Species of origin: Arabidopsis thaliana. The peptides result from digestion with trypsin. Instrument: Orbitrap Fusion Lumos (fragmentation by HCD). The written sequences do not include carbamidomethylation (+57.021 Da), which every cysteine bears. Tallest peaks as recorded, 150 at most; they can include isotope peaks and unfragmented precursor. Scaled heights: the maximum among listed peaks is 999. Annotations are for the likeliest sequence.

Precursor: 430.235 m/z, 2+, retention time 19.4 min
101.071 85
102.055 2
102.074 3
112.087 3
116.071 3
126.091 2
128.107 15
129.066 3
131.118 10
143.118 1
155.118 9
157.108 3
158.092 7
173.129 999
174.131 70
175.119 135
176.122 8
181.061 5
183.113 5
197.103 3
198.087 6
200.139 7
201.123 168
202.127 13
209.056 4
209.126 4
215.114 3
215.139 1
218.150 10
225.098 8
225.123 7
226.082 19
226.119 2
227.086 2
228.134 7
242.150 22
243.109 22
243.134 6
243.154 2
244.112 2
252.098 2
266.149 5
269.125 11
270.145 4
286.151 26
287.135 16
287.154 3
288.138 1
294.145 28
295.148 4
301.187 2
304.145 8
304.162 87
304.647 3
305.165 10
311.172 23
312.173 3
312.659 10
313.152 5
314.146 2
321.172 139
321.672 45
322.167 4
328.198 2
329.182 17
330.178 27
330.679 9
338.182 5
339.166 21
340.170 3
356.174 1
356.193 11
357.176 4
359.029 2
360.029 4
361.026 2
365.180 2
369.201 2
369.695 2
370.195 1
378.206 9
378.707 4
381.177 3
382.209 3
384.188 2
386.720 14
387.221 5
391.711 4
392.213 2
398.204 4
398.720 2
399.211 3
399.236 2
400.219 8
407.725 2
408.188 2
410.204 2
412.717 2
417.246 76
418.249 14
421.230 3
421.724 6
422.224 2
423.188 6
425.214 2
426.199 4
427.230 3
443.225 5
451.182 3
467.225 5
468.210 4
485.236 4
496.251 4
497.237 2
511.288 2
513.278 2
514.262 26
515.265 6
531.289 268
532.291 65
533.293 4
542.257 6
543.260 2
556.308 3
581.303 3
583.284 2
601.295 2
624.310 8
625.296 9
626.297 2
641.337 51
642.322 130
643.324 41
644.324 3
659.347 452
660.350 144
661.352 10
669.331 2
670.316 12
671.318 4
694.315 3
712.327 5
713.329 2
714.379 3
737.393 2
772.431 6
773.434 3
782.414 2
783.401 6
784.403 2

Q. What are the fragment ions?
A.
  175.119 y1
  304.162 y2
  417.246 y3
  531.289 y4
  266.149 y4(2+)
  659.347 y5
  330.178 y5(2+)
  772.431 y6
  386.720 y6(2+)
  201.123 b2
  329.182 b3
  443.225 b4
  556.308 b5
  157.108 y1-H2O
  158.092 y1-NH3
  286.151 y2-H2O
  287.135 y2-NH3
  399.236 y3-H2O
  400.219 y3-NH3
  513.278 y4-H2O
  514.262 y4-NH3
  641.337 y5-H2O
  642.322 y5-NH3
  321.172 y5-H2O(2+)
  378.206 y6-NH3(2+)
  183.113 b2-H2O
  311.172 b3-H2O
  425.214 b4-H2O
  426.199 b4-NH3
  173.129 a2
  301.187 a3
  421.230 parent-H2O(2+)
  421.724 parent-NH3(2+)
  200.139 int. NL-CO
  215.114 int. QN-CO
  215.139 int. LE-CO
  225.123 int. LE-H2O
  228.134 int. NL
  242.150 int. LQ
  243.109 int. QN
  243.134 int. LE
  339.166 int. NLE-H2O
  356.193 int. LQN
  357.176 int. NLE
  485.236 int. QNLE
  101.071 imm(Q)
  102.055 imm(E)
  112.087 imm(R-NH3)
  102.074 imm(Q) isotope
  174.131 a2 isotope
  176.122 y1 isotope
  202.127 b2 isotope
  243.154 int. LQ isotope
  244.112 int. QN isotope
  287.154 y2-H2O isotope
  288.138 y2-NH3 isotope
  305.165 y2 isotope
  312.173 b3-H2O isotope
  321.672 y5-H2O(2+) isotope
  330.679 y5(2+) isotope
  340.170 int. NLE-H2O isotope
  378.707 y6-NH3(2+) isotope
  387.221 y6(2+) isotope
  418.249 y3 isotope
  422.224 parent-NH3(2+) isotope
  515.265 y4-NH3 isotope
  532.291 y4 isotope
  533.293 y4 2nd isotope
  643.324 y5-NH3 isotope
  644.324 y5-NH3 2nd isotope
  660.350 y5 isotope
  661.352 y5 2nd isotope
  773.434 y6 isotope

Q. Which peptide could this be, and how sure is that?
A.
- SLQNLER (confidence 0.99)

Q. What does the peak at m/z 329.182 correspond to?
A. Assignment for m/z 329.182: b3, i.e. the first 3 residues (SLQ), charge 1+.

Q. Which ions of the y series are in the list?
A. y1, y2, y3, y4, y5 and y6.